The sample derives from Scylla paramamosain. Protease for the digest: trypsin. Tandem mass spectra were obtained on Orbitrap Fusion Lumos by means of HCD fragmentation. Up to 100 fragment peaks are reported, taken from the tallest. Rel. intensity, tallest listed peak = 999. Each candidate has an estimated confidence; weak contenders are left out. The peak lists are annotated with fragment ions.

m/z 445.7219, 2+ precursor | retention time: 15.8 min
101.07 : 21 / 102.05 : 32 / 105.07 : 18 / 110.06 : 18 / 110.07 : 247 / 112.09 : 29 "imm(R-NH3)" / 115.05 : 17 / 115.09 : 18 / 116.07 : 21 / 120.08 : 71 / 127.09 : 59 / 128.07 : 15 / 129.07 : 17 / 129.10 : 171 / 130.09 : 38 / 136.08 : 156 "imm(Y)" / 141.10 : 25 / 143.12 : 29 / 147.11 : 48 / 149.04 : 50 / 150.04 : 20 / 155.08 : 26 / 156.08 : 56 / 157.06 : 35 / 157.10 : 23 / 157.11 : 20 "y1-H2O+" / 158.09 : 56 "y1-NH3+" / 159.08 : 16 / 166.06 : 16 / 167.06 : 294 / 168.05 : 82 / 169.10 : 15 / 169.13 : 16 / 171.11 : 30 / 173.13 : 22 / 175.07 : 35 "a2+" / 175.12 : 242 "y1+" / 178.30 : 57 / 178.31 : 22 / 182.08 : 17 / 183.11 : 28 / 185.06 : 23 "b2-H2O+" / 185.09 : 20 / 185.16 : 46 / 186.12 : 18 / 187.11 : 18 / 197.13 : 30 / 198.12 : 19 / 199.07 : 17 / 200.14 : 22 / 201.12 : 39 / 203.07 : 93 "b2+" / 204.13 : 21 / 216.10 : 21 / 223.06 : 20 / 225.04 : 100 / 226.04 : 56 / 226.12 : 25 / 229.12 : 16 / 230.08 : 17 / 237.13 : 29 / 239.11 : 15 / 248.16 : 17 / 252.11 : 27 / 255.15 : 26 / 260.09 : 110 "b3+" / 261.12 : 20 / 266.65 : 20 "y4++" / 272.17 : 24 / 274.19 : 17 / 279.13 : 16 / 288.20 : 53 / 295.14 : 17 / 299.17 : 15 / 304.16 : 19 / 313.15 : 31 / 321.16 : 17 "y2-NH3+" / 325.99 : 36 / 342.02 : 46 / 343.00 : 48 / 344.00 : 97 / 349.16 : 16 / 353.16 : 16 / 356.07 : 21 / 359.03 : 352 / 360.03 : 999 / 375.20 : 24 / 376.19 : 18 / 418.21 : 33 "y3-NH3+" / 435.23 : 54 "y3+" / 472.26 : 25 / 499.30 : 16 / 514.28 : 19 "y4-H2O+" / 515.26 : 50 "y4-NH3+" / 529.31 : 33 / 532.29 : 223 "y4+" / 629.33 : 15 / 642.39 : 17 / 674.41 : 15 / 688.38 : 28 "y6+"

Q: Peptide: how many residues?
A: The peptide has 8 residues.

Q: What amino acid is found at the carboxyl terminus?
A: Arginine [R].

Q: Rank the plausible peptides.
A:
1) SDGVPPYR [0.95]

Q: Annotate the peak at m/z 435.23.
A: The peak at m/z 435.23 is assigned to y3+, which represents the last 3 residues (PYR), charge 1+.